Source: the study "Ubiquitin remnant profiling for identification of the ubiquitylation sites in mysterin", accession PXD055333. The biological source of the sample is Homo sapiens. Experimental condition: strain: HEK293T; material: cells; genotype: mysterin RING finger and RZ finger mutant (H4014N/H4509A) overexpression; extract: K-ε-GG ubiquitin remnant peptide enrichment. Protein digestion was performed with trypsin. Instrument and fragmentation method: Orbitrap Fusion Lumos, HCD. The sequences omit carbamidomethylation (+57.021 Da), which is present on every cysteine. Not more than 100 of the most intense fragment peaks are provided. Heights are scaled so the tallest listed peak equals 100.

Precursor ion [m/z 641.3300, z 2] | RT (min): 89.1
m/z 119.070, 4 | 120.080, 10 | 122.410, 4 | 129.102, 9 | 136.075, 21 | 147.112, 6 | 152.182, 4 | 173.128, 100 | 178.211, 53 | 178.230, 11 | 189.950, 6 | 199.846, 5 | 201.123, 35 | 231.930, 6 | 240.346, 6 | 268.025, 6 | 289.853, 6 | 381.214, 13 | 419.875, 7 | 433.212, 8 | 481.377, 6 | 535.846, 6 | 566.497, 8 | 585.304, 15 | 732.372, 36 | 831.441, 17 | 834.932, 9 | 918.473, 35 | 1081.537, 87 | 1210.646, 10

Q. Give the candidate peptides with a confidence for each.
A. TVYSVFGFSFK (prob. 0.99)

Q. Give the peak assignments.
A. 120.080 imm. F, 129.102 y1-H2O, 136.075 imm. Y, 147.112 y1, 173.128 a2, 201.123 b2, 381.214 y3, 433.212 b4-H2O, 585.304 y5, 732.372 y6, 831.441 y7, 918.473 y8, 1081.537 y9